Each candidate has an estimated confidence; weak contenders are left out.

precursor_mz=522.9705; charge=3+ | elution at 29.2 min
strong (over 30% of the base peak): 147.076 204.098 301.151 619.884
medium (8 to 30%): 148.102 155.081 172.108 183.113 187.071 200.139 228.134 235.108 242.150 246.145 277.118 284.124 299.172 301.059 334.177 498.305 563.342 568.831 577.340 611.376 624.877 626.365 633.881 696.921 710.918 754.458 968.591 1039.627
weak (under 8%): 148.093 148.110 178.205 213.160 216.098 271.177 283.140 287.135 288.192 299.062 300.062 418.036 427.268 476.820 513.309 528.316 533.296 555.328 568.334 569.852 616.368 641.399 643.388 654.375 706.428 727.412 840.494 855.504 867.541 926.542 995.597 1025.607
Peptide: GAVAKAGAKIQSALPGQ, 99%
Mods: none; Theoretical neutral mass: 1565.8889 Da; Matched intensity: 59%; Cleavages seen: 13 of 16; Protein match: Uncharacterized protein (LOC112281944, A9RJU4); Residues: 263-279; Protein's organism: Physcomitrium patens; Precursor neutral mass: 1565.890 Da; Residues the ladder does not order: G1-V3, S12-A13
Assigned peaks: 147.08 [y1 +Q], 204.10 [y2 +G], 301.15 [y3 +P], 228.13 [b3 +GAV], 299.17 [b4 +A], 427.27 [b5 +K], 498.31 [b6 +A], 555.33 [b7 +G], 626.37 [b8 +A], 754.46 [b9 +K], 867.54 [b10 +I], 995.60 [b11 +Q], 577.34 [b13++ +SA], 633.88 [b14++ +L], 710.92 [b16++ +PG], 187.07 [y2-NH3], 283.14 [y3-H2O], 284.12 [y3-NH3], 568.33 [b13-H2O++], 568.83 [b13-NH3++], 624.88 [b14-H2O++], 200.14 [a3], 271.18 [a4], 155.08 [int(PG)], 216.10 [int(QS)], 242.15 [int(IQ)], 287.14 [int(QSA)]

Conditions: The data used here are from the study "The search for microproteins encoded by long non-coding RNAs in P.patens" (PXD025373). Sample: Physcomitrium patens. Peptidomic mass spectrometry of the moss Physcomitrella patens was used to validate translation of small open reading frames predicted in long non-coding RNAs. Sample details: material: gametophore; extract: endogenous peptides. No protease step here; the peptides were measured undigested. Fragment spectra were generated by HCD and measured on Q Exactive HF.